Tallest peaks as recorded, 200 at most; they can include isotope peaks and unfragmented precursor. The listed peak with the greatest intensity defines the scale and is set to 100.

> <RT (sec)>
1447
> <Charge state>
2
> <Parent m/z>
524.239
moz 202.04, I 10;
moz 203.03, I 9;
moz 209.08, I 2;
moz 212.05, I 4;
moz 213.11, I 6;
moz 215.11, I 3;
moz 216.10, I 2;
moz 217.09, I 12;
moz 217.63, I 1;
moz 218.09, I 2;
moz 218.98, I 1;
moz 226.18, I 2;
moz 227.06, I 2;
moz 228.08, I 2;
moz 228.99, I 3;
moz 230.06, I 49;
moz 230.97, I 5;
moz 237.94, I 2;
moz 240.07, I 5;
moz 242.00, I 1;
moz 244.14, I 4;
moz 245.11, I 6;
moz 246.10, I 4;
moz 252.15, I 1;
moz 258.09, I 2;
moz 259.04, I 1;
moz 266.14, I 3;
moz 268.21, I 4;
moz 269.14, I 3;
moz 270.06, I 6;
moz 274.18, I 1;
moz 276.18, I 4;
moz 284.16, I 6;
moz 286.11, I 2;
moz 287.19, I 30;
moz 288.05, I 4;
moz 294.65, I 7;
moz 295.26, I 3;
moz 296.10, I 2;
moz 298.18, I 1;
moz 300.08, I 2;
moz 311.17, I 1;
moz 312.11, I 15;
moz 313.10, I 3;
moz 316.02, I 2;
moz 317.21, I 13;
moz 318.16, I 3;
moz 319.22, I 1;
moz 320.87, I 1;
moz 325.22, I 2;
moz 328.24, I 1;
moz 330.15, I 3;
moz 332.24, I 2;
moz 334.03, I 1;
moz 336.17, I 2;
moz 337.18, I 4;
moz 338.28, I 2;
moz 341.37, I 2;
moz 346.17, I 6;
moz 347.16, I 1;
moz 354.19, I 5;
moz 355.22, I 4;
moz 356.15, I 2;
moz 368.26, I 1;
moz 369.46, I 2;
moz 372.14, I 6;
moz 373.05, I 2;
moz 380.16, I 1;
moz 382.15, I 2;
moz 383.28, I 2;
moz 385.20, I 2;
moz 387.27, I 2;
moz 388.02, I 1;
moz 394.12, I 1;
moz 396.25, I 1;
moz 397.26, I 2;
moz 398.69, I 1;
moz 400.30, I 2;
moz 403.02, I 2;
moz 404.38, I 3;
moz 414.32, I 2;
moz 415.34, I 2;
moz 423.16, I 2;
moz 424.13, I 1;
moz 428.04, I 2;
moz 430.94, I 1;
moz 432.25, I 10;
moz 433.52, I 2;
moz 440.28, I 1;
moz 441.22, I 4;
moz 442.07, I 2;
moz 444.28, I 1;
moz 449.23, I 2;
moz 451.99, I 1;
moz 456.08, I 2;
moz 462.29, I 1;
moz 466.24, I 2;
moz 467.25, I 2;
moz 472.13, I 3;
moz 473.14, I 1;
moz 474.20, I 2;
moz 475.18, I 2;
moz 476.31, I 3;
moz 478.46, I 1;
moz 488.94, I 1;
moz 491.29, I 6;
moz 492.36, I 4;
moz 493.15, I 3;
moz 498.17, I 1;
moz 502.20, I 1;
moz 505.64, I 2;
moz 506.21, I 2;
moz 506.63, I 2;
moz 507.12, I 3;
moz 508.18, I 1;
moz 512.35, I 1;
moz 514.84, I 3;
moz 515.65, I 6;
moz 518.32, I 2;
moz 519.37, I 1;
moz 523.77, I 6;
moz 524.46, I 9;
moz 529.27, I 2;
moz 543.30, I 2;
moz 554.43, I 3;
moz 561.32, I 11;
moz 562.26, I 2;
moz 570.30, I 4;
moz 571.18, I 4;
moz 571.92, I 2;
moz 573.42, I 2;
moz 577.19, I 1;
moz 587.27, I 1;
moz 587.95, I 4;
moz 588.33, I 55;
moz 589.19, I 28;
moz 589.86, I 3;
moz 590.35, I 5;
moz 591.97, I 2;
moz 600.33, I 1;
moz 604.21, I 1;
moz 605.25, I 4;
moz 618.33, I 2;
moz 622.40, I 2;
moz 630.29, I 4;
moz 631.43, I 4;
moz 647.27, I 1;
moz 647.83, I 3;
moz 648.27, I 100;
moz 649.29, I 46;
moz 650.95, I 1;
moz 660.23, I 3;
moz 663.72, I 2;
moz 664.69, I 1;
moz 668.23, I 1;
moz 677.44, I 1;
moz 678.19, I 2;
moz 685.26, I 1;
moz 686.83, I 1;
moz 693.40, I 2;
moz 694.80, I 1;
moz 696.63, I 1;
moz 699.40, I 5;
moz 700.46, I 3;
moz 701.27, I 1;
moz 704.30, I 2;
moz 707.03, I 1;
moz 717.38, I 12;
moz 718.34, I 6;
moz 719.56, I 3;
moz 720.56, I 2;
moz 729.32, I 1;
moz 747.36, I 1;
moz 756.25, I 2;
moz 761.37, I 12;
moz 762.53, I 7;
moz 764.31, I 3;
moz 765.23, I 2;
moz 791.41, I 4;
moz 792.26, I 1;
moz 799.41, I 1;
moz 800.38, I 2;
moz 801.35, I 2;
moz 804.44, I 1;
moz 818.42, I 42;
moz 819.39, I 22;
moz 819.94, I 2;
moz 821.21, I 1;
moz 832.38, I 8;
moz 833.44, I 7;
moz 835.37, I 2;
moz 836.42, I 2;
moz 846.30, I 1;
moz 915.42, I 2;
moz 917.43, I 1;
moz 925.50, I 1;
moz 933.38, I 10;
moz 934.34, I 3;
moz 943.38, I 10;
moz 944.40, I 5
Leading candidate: NDGISEDAAR, near certain
Mods: none
Formula: C40H66N14O19
Intensity explained: 47%
Bond coverage: 7 of 9
Fragment assignments: 317.21 -> y3, 432.25 -> y4, 561.32 -> y5, 648.27 -> y6, 761.37 -> y7, 818.42 -> y8, 933.38 -> y9, 230.06 -> b2, 287.19 -> b3, 400.30 -> b4, 630.29 -> y6-H2O, 801.35 -> y8-NH3, 212.05 -> b2-H2O, 213.11 -> b2-NH3, 270.06 -> b3-NH3, 202.04 -> a2, 588.33 -> a6, 562.26 -> y5 M+1, 649.29 -> y6 M+1, 762.53 -> y7 M+1, 819.39 -> y8 M+1, 934.34 -> y9 M+1

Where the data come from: Taxonomy: Arabidopsis thaliana. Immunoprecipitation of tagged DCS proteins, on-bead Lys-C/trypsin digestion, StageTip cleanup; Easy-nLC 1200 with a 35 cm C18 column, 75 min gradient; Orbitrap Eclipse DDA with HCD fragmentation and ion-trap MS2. Proteolysis was carried out with trypsin. MS2 fragmentation method: HCD. Fragment tolerance: 0.5 m/z.